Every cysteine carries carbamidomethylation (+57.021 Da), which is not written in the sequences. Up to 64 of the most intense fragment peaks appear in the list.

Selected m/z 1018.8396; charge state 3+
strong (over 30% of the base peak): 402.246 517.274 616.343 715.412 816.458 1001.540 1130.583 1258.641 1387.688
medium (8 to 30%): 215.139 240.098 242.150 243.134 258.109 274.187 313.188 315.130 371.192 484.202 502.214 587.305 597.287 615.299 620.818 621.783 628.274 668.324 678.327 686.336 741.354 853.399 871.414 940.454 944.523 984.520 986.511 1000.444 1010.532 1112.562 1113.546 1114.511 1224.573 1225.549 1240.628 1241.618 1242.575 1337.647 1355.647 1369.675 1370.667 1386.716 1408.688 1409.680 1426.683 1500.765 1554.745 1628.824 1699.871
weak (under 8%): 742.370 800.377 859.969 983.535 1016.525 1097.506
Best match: EISN(+0.98)GIANADQQLAQLEQEGQTVVDQVR
Probability: 95%
Chemical formula: C126H208N38O50 | Calculated mass: 3053.4902 Da | Precursor mass error: +2.2 ppm | Explained intensity: 87% | Bonds covered: 22 of 27 | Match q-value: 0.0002 | Precursor neutral mass: 3053.497 Da | Order taken from the database: E1-I2, S3-G5, D10-Q11, V27-R28
Fragment matches: 215.139 [a2], 240.098 [internal-EQ-H2O], 242.150 [internal-QL], 243.134 [b2], 258.109 [internal-EQ], 274.187 [y2], 313.188 [internal-QLA], 315.130 [internal-ADQ], 371.192 [internal-QLE], 402.246 [y3], 484.202 [b5-H2O], 502.214 [b5], 517.274 [y4], 587.305 [a6], 597.287 [b6-H2O], 615.299 [b6], 616.343 [y5], 620.818 [y11-H2O^2], 668.324 [b7-H2O], 686.336 [b7], 715.412 [y6], 742.370 [y13-NH3^2], 800.377 [b8], 816.458 [y7], 853.399 [b9-H2O], 871.414 [b9], 944.523 [y8], 983.535 [y9-H2O], 984.520 [y9-NH3], 1001.540 [y9], 1112.562 [y10-H2O], 1113.546 [y10-NH3], 1114.511 [b11], 1130.583 [y10], 1240.628 [y11-H2O], 1241.618 [y11-NH3], 1242.575 [b12], 1258.641 [y11], 1337.647 [b13-H2O], 1355.647 [b13], 1369.675 [y12-H2O], 1370.667 [y12-NH3], 1387.688 [y12], 1426.683 [b14], 1500.765 [y13], 1554.745 [b15], 1628.824 [y14], 1699.871 [y15]

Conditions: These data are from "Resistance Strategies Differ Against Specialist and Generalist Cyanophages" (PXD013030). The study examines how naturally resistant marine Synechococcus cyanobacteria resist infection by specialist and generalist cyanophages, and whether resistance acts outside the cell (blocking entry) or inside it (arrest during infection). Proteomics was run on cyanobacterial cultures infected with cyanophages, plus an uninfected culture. Experimental condition: organism: Synechococcus; treatment: cyanophage infection. The digestion used trypsin. The spectra come from Q Exactive, and fragmentation was by HCD.